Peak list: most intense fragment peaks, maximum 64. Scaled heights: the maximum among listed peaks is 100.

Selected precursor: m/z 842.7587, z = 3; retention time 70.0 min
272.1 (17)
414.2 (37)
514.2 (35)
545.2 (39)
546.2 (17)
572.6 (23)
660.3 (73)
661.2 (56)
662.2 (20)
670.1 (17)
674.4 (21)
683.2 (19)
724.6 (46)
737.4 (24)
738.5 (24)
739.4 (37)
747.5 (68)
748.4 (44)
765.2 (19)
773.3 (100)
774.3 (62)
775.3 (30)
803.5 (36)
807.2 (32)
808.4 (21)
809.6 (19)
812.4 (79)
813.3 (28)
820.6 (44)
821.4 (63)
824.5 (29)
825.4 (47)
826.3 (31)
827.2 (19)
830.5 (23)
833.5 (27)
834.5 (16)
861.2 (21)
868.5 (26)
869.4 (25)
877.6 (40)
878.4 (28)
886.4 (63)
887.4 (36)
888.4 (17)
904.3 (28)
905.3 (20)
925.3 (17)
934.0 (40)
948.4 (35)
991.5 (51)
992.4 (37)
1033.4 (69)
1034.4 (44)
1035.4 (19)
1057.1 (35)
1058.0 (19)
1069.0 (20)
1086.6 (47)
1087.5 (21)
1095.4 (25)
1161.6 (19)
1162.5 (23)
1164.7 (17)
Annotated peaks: 414.2 is y4, 545.2 is y5, 546.2 is y5 isotope, 660.3 is y6, 674.4 is b12-H2O^2+, 683.2 is b12^2+, 747.5 is b13^2+, 773.3 is y7, 774.3 is y7 isotope, 877.6 is b15^2+, 886.4 is y8, 887.4 is y8 isotope, 904.3 is b8, 905.3 is b8 isotope, 934.0 is b16^2+, 991.5 is b17^2+, 1033.4 is y9, 1034.4 is y9 isotope, 1057.1 is b18^2+, 1161.6 is y10, 1164.7 is y20^2+
Best hit: TPADVKEYPNSYQFIIDMPGLK 0.90
Modifications: none
Formula: C116H176N26O35S
Calculated mass: 2525.2512 Da
Mass error: +1.2 ppm
Bond coverage: 9 of 21
Observed mass: 2525.254 Da

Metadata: The enzyme used for digestion was trypsin. Method used for fragmentation: CID. The fragment scans are low resolution (about ±0.5 m/z).